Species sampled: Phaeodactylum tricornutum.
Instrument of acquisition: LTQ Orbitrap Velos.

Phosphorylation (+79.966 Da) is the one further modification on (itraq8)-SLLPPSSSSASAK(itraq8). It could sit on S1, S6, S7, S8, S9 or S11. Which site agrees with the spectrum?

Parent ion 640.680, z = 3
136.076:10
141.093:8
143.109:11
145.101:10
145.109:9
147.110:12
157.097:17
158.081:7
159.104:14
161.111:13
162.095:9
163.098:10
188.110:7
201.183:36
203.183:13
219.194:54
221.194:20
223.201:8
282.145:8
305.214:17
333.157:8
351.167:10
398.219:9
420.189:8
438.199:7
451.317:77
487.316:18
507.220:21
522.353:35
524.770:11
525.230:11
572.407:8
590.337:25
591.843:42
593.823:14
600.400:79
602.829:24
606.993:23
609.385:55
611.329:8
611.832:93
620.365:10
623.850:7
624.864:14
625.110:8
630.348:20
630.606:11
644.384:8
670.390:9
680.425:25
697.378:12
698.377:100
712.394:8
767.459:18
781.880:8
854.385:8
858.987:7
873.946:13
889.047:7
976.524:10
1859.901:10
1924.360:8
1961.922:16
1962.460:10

With the modification at S1, the peptide reads (itraq8)-S(ph)LLPPSSSSASAK(itraq8). S1, not S6, is consistent with y10 2+ at 611.832 and b3 at 698.377. The modification must be on S1, not on S7, to fit y10 2+ at 611.832 and b3 at 698.377. Checked against y10 2+ at 611.832 and b3 at 698.377: S1 fits, no fit for S8.

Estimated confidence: 99%
Interpreted peaks: 698.377 [b3], 611.832 [y10 2+], 600.400 [b3-H3PO4], 451.317 [y1], 609.385 [y3], 522.353 [y2], 680.425 [y4], 602.829 [y10-H2O 2+], 487.316 [b2-H3PO4], 767.459 [y5], 305.214 [tag ion], 282.145 [int. PPS]